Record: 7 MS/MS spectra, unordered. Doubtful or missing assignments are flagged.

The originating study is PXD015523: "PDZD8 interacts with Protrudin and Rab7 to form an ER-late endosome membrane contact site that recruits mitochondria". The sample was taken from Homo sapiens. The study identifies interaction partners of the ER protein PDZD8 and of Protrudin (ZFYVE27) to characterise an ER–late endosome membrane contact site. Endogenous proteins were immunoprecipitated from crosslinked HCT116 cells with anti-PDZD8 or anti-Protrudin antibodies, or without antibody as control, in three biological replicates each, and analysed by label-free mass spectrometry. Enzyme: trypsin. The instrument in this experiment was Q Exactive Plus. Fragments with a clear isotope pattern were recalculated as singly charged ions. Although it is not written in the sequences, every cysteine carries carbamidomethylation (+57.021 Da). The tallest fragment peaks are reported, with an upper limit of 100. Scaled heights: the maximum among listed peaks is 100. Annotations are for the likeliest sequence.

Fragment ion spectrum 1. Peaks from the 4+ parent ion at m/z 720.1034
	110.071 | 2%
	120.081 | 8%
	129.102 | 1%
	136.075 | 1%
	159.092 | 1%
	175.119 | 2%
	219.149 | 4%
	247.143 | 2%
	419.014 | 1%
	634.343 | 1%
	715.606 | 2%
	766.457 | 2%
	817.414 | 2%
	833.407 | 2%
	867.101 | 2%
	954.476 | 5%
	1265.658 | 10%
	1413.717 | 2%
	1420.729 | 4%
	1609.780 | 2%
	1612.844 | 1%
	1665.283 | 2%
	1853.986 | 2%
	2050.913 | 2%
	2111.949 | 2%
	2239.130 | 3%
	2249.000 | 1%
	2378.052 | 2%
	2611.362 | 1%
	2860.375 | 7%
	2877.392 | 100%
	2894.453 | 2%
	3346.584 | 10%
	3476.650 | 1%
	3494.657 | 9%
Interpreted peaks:
* 110.071 = imm. H
* 120.081 = imm. F
* 175.119 = y1
* 715.606 = p-H2O(4+)
* 766.457 = y6
* 1853.986 = y16
* 2111.949 = b19
* 2249.000 = b20
* 2378.052 = b21
* 2877.392 = p
Candidate: RFMGNSSEDALDRELAFGDHELVIR, uncertain

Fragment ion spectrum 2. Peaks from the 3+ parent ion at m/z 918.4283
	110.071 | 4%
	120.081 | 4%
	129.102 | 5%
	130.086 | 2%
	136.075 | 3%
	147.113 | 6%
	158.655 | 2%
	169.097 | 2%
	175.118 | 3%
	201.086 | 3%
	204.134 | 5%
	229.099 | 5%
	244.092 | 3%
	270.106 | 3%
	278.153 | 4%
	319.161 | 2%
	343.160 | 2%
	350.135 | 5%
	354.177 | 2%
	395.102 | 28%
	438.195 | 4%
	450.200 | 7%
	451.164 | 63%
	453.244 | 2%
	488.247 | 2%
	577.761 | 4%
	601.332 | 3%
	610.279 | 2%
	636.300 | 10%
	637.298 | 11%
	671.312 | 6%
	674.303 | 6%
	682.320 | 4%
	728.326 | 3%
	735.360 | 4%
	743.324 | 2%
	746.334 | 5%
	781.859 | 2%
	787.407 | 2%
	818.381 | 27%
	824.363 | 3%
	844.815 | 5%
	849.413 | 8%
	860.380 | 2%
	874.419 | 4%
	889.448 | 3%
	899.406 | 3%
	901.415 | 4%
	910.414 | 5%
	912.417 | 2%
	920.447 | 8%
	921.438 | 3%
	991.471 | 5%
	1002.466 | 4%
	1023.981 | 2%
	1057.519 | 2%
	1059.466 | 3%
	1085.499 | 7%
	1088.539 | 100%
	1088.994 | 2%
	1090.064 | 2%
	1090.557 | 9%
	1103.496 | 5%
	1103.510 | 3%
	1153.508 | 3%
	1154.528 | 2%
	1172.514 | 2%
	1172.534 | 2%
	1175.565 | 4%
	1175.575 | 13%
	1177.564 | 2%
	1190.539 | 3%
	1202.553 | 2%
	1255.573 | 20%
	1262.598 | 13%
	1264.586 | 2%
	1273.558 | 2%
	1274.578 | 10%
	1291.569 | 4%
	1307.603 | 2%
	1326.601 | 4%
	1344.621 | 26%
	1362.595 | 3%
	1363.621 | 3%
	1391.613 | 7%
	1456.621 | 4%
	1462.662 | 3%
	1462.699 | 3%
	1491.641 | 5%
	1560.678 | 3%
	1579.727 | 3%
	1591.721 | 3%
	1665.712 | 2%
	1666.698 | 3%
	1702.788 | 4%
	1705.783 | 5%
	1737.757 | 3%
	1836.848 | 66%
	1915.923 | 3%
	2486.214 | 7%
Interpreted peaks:
* 110.071 = imm. H
* 120.081 = imm. F
* 129.102 = y1-H2O
* 130.086 = y1-NH3
* 147.113 = y1
* 169.097 = int. PA
* 201.086 = int. AE
* 204.134 = y2
* 319.161 = y3
* 343.160 = int. SSPA
* 354.177 = int. PAAN
* 450.200 = y4
* 453.244 = int. PAANV
* 636.300 = y6
* 637.298 = b12-H2O(2+)
* 671.312 = b6
* 735.360 = y7
* 746.334 = b14(2+)
* 818.381 = b7
* 824.363 = b16-H2O(2+)
* 849.413 = y8
* 912.417 = p-H2O(3+)
* 920.447 = y9
* 991.471 = y10
* 1002.466 = b9
* 1085.499 = b10-H2O
* 1088.539 = y11
* 1103.510 = b10
* 1172.534 = b11-H2O
* 1175.575 = y12
* 1190.539 = b11
* 1262.598 = y13
* 1344.621 = b13-H2O
* 1462.699 = y15
* 1560.678 = b15-H2O
* 1665.712 = b16
Candidate: DASFHIFPSTSTAESSPAANVSVMDGK, secure
Mass error: -0.7 ppm
Species: Homo sapiens

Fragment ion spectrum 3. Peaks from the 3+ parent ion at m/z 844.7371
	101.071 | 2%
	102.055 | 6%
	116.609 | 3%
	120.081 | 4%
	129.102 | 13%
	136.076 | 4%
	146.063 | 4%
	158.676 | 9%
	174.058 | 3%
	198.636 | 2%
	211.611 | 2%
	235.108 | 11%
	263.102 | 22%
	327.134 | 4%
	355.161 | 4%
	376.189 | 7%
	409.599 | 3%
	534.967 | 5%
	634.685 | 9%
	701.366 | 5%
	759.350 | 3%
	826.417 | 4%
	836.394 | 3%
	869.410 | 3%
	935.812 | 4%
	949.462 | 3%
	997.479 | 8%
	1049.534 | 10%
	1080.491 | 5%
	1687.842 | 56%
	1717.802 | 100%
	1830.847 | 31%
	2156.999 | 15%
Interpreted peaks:
* 101.071 = imm. Q
* 102.055 = imm. E
* 120.081 = imm. F
* 129.102 = y1-H2O
* 136.076 = imm. Y
* 235.108 = a2
* 263.102 = b2
* 327.134 = int. YY
* 376.189 = b3
* 997.479 = y17(2+)
* 1049.534 = y9
* 1717.802 = y15
* 2156.999 = y18
Candidate: DFIYYLPDNNPMTSSLEQEKK, probable
Mass error: +0.2 ppm
Species: Homo sapiens

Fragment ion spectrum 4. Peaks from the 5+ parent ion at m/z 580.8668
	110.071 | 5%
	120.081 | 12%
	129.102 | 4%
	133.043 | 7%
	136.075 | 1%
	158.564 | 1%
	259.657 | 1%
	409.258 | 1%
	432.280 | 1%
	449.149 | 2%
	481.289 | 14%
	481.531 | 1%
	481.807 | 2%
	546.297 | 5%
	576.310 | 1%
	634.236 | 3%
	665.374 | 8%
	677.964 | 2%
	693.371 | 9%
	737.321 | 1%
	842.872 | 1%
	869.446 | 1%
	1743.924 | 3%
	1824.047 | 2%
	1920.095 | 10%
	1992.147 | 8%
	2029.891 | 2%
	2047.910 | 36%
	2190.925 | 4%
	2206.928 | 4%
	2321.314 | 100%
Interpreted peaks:
* 110.071 = imm. H
* 120.081 = imm. F
* 129.102 = y1-H2O
* 133.043 = imm. C(cam)
* 546.297 = b4
* 665.374 = a5
* 693.371 = b5
* 842.872 = y13(2+)
* 2029.891 = y16-H2O
* 2047.910 = y16
* 2190.925 = y17-NH3
Candidate: LREFFCPEHSECICHICLVEHK, uncertain

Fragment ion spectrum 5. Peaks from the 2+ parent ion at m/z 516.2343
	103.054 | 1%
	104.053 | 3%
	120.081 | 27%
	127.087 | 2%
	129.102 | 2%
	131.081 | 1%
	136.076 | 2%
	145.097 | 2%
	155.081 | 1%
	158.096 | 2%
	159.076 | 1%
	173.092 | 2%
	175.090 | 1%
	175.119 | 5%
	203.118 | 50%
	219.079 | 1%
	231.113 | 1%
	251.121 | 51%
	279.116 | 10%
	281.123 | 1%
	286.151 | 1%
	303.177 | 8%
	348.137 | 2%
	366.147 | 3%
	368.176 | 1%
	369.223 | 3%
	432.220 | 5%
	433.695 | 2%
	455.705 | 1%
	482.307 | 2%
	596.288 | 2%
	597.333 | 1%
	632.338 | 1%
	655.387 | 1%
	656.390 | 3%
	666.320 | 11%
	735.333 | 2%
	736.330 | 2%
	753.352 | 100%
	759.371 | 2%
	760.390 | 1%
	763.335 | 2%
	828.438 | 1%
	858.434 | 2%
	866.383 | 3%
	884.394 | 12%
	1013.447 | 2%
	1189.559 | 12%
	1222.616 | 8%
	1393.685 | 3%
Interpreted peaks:
* 104.053 = imm. M
* 120.081 = imm. F
* 131.081 = int. SA-CO
* 136.076 = imm. Y
* 159.076 = int. SA
* 175.119 = y1
* 219.079 = int. MS
* 251.121 = a2
* 279.116 = b2
* 286.151 = y2-NH3
* 303.177 = y2
* 348.137 = b3-H2O
* 366.147 = b3
* 368.176 = y6-H2O(2+)
* 432.220 = y3
* 433.695 = y7-H2O(2+)
* 666.320 = y5
* 736.330 = y6-NH3
* 753.352 = y6
* 866.383 = y7-H2O
* 884.394 = y7
Candidate: FMSAYEQR, secure
Mass error: -0.2 ppm
Species: Homo sapiens

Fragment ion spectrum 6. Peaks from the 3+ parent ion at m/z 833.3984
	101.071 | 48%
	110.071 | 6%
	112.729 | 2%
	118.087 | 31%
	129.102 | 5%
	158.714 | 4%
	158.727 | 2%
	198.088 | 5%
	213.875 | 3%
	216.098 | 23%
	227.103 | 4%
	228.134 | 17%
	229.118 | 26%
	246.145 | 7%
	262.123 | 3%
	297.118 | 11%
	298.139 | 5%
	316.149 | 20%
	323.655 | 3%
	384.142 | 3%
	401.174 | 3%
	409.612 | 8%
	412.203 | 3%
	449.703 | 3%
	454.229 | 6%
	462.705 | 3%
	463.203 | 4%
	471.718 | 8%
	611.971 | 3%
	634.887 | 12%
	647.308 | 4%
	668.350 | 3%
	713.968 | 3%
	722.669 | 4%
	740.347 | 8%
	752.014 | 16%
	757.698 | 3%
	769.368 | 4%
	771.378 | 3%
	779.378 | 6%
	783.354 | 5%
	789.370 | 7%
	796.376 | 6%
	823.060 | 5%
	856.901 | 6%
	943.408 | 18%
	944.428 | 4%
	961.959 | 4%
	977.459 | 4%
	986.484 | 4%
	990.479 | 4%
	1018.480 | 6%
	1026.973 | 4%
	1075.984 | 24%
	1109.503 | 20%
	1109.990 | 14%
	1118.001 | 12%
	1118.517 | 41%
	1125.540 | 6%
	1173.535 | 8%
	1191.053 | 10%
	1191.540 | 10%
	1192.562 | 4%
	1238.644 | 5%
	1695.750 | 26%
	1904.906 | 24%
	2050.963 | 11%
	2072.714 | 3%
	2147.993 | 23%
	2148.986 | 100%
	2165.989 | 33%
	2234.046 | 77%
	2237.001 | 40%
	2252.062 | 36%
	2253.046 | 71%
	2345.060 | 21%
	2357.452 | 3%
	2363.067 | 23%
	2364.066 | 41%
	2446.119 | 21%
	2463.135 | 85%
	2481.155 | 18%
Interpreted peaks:
* 101.071 = a1
* 110.071 = imm. H
* 118.087 = y1
* 198.088 = int. SQ-H2O
* 216.098 = int. SQ
* 227.103 = int. PE
* 228.134 = y2-H2O
* 229.118 = y2-NH3
* 246.145 = y2
* 297.118 = b4-NH3
* 316.149 = y3-NH3
* 401.174 = b5
* 454.229 = int. PLGAD
* 471.718 = b10-H2O(2+)
* 769.368 = y8-NH3
* 779.378 = b15-H2O(2+)
* 856.901 = b16(2+)
* 943.408 = b10-NH3
* 961.959 = b18(2+)
* 990.479 = b19(2+)
* 1118.001 = b22-H2O(2+)
* 1118.517 = b22-NH3(2+)
* 1191.053 = b23(2+)
* 1695.750 = b16-NH3
* 1904.906 = b18-H2O
* 2050.963 = b20
* 2147.993 = b21-H2O
* 2148.986 = b21-NH3
* 2165.989 = b21
* 2253.046 = b22
* 2363.067 = b23-H2O
* 2364.066 = b23-NH3
Candidate: QGGASQSDKTPEELFHPLGADSQV, probable
Mass error: +0.5 ppm
Species: Homo sapiens

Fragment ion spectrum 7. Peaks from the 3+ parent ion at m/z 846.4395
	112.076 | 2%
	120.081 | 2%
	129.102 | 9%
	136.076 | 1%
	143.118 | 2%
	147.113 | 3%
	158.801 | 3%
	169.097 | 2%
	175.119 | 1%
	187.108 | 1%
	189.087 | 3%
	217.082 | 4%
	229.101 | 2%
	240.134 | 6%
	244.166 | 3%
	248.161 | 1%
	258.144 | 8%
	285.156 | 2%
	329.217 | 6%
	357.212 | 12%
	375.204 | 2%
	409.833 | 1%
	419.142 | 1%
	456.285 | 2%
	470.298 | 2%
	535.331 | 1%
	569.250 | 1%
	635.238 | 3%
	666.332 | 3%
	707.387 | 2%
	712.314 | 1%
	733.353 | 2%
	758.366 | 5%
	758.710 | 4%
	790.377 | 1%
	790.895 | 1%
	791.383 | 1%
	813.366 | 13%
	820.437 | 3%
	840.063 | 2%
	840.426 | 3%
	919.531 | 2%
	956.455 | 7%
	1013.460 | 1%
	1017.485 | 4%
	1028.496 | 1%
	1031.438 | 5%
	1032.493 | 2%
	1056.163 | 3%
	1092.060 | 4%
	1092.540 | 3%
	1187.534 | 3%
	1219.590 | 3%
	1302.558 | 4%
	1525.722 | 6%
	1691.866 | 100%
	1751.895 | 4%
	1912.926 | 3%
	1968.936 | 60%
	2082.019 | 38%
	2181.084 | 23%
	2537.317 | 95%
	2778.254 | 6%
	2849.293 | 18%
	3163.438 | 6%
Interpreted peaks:
* 129.102 = y1-H2O
* 147.113 = y1
* 169.097 = b2-H2O
* 187.108 = b2
* 240.134 = b3-H2O
* 244.166 = y2
* 258.144 = b3
* 329.217 = a4
* 357.212 = b4
* 456.285 = b5
* 840.426 = p-H2O(3+)
* 956.455 = y17(2+)
* 1032.493 = y19-H2O(2+)
* 1525.722 = y14
* 1751.895 = y16
* 1968.936 = y18
* 2082.019 = y19
* 2181.084 = y20
Candidate: VSAVVLGCLIANRPDGNCQPATPK, probable
Mass error: +3.0 ppm
Species: Homo sapiens